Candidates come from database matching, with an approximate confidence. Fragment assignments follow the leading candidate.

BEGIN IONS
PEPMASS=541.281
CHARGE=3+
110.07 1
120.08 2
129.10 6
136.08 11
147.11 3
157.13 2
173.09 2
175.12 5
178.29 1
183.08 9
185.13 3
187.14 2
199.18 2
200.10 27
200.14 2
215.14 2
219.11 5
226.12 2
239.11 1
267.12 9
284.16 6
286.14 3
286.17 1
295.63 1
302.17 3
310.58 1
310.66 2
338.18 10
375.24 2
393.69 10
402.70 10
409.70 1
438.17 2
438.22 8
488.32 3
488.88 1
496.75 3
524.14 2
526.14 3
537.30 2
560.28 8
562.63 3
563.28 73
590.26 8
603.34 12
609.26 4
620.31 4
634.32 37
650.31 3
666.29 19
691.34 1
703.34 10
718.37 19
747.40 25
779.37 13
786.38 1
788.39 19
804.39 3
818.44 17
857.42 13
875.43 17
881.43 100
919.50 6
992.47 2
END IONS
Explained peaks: y1 at 147.11; y5 at 563.28; y6 at 634.32; y7 at 747.40; y8 at 818.44; y9 at 919.50; b4 at 590.26; b4^2 at 295.63; b5 at 703.34; b6 at 804.39; b6^2 at 402.70; b7 at 875.43; b7^2 at 438.22; y1-H2O at 129.10; b6-H2O at 786.38; b6-H2O^2 at 393.69; b7-H2O at 857.42; int. AL-CO at 157.13; int. TA at 173.09; int. AL at 185.13; int. IT-CO at 187.14; int. IT at 215.14; int. PST at 286.14; int. ITA at 286.17
First choice: [+57.0215]-M[+15.9949]QKEITALAPSTMK (0.50) / M[+15.9949]QK[+57.0215]EITALAPSTMK (0.15) / M[+15.9949]QKE[+57.0215]ITALAPSTMK (0.05)
Too few site-determining ions to place the modification firmly.
Precursor neutral mass: 1620.821 Da

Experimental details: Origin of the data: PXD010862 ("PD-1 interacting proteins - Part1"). The biological source of the sample is Mus musculus. Recorded for this sample: material: CD4+ effector T cells; extract: Strep-Tactin affinity purification of PD-1 complexes. The protease here was trypsin. Source instrument: Orbitrap Fusion Lumos. Note that fragments of known charge are reported as if singly charged.